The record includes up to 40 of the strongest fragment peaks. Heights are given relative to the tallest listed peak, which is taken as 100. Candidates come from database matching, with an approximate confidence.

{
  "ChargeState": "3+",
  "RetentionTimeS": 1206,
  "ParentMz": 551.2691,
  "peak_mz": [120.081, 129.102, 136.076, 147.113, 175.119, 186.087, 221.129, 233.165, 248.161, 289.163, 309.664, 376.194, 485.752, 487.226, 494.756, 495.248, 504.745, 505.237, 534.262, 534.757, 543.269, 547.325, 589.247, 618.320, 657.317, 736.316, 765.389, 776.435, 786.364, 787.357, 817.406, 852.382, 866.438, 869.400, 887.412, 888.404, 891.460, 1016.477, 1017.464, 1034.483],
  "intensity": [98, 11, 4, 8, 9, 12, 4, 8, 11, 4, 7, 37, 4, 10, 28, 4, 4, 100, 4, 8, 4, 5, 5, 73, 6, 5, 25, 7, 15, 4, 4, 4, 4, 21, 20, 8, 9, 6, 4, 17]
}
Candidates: {"ANLKDDETFIESNR": "99%"}
Modifications: none; Elemental formula: C69H110N20O27; Backbone bonds with an ion: 9 of 13; Precursor neutral mass: 1650.785 Da; Residues the ladder does not order: A1-N2, L3-D6
Matched peaks:
| m/z | ion |
|---|---|
| 120.081 | imm. F |
| 175.119 | y1 |
| 186.087 | b2 |
| 289.163 | y2 |
| 309.664 | y5 2+ |
| 376.194 | y3 |
| 487.226 | y4-H2O |
| 505.237 | y4 |
| 618.320 | y5 |
| 657.317 | b6 |
| 765.389 | y6 |
| 786.364 | b7 |
| 866.438 | y7 |
| 869.400 | b8-H2O |
| 887.412 | b8 |
| 1016.477 | b9-H2O |
| 1034.483 | b9 |

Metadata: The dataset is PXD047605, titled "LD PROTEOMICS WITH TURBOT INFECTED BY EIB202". The sample is from Scophthalmus maximus. Sample details: material: liver lipid droplets; time: 48 hours post-injection; treatment: PBS injection (control). Enzymatic digestion was performed using trypsin. Spectra were acquired by HCD fragmentation; the instrument was Q Exactive HF.